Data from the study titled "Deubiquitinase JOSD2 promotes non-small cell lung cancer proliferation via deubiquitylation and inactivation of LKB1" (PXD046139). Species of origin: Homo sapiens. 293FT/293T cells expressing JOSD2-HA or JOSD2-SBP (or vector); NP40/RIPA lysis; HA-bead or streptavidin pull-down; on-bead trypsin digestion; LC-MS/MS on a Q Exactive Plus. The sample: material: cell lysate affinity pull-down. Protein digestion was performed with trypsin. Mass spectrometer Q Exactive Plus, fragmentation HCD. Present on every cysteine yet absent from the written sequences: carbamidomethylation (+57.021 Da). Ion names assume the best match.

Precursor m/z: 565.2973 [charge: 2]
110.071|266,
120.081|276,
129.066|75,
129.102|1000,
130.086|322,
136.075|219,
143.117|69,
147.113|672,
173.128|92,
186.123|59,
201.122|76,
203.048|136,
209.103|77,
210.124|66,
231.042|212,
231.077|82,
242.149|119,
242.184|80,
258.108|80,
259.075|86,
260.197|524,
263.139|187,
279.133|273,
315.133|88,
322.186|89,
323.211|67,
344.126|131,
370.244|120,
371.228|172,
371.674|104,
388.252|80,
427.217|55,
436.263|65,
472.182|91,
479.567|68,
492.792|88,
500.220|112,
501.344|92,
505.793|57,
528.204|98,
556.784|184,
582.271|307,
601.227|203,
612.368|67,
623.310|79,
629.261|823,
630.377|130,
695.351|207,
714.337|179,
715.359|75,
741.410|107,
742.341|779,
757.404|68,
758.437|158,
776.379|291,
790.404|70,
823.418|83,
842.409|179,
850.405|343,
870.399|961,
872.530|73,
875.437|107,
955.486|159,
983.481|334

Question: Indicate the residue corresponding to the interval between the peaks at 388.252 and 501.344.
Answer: Gap: 113.092 | Match: leucine or isoleucine (L/I) | Residue mass: 113.084

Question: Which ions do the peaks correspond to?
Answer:
129.066,int. AG
129.102,y1-H2O
130.086,y1-NH3
147.113,y1
242.149,int. LAG
258.108,int. QE
260.197,y2
370.244,y4-H2O
371.228,y4-NH3
388.252,y4
500.220,b4
501.344,y5
556.784,precursor-NH3(2+)
612.368,y6-H2O
629.261,b5
630.377,y6
741.410,y7-NH3
742.341,b6
758.437,y7
870.399,b8
955.486,a9
983.481,b9

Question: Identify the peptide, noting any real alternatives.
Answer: QQDQELAGLK [high]

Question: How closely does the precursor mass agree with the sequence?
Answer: The expected m/z is 565.2960, making the error +2.3 ppm.

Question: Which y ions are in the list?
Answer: y1, y2, y4, y5, y6 and y7.

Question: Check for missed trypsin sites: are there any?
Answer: No.